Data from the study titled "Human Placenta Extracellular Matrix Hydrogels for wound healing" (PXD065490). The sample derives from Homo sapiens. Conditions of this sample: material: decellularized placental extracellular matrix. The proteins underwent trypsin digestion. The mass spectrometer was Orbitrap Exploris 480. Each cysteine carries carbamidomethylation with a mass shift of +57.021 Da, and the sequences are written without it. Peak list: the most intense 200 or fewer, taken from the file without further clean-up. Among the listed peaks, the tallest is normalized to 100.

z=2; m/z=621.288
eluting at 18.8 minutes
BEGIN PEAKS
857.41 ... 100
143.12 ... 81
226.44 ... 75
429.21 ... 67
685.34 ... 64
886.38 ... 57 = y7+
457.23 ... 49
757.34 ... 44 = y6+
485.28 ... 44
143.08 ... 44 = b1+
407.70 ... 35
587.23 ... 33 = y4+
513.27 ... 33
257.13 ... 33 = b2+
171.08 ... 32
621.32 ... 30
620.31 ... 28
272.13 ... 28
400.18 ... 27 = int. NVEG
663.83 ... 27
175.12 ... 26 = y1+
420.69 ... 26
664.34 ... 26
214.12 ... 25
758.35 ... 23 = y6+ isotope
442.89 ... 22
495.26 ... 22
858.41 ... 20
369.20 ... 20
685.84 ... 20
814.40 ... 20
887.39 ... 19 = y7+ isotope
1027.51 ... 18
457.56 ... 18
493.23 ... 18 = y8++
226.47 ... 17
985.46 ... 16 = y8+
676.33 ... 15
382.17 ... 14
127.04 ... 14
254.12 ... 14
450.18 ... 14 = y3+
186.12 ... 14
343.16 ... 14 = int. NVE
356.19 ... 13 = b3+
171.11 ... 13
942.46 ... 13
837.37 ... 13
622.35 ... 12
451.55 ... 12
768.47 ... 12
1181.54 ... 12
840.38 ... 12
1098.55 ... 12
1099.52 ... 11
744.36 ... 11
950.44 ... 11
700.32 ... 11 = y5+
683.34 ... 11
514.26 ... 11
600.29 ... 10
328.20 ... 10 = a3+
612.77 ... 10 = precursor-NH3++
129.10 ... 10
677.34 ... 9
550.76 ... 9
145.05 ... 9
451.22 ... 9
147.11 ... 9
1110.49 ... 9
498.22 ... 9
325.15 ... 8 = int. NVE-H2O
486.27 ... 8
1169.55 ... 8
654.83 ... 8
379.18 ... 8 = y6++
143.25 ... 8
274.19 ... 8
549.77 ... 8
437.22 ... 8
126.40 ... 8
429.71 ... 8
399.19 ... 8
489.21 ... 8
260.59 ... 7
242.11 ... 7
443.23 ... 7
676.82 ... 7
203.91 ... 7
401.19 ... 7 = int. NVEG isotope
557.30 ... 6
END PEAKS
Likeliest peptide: [Carbamyl]-VNVEGIHCDR
Probability: 90%
PTMs: carbamylation on the N-terminus
Molecular formula: C49H80N18O18S
Matched intensity: 24%
Backbone bonds with an ion: 8 of 9
Protein match: Laminin subunit alpha-2 (LAMA2, P24043)
Residues: 1138-1147
Protein's organism: Homo sapiens
Precursor neutral mass: 1240.561 Da